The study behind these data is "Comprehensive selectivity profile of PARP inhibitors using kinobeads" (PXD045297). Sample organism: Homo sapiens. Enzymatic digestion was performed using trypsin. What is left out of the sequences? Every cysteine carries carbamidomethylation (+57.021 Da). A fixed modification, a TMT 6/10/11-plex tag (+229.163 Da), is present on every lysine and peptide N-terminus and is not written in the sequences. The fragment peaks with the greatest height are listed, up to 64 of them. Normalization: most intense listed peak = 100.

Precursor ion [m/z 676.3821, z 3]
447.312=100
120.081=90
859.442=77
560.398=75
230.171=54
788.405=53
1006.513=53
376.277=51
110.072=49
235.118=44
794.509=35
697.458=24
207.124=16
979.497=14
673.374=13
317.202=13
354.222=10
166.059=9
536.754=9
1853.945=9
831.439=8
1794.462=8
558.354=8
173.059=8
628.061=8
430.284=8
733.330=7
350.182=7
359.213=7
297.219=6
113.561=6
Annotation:
y1 +K	376.277
y2 +A	447.312
y3 +L	560.398
y4 +H	697.458
y5 +P	794.509
b1 +S	317.202
b2 +I	430.284
b3 +Q	558.354
b4 +D	673.374
b5 +D	788.405
b6 +A	859.442
b7 +F	1006.513
a6	831.439
internal PH-28	207.124
internal PH	235.118
immonium H	110.072
immonium F	120.081
cleaved tag	230.171
Best candidate: SIQDDAFINPHLAK
Est. probability: 0.99
Theoretical neutral mass: 2026.1253 Da
Bonds covered: 12 of 13
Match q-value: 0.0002
Protein match: Atypical kinase COQ8A, mitochondrial (COQ8A, Q8NI60)
Residues: 282-295
Peptide ends: one end was not made by the enzyme